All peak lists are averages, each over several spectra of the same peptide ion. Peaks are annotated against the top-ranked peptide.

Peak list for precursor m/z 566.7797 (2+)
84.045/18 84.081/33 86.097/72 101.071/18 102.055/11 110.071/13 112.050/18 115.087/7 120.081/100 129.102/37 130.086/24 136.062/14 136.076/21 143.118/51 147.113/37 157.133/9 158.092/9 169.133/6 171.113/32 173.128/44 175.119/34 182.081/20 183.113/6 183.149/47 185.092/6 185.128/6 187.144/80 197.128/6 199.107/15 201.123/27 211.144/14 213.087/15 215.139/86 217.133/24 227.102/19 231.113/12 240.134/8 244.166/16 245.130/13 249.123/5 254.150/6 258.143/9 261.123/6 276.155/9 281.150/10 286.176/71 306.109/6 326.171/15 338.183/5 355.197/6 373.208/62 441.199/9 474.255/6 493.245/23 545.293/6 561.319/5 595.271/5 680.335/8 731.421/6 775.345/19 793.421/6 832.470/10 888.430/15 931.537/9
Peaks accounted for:
| m/z | ion |
|---|---|
| 120.081 | immonium F |
| 86.097 | immonium L/I |
| 373.208 | y3 |
| 129.102 | y1-H2O |
| 147.113 | y1 |
| 84.081 | immonium K-NH3 |
| 130.086 | y1-NH3 |
| 217.133 | a2 |
| 493.245 | y9^2 |
| 775.345 | y7 |
| 84.045 | immonium E-H2O |
| 888.430 | y8 |
| 326.171 | int PLD |
| 245.130 | b2 |
| 102.055 | immonium E |
| 441.199 | int PLDD |
| 258.143 | y2-H2O |
| 276.155 | y2 |
| 355.197 | y3-H2O |
| 474.255 | y4 |
| 545.293 | y5 |
Candidates, best first:
* FPLDDATPEK (99%)
Order not fixed by the main ion series: none

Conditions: The origin of the sample is Escherichia coli. Fragmentation method: HCD.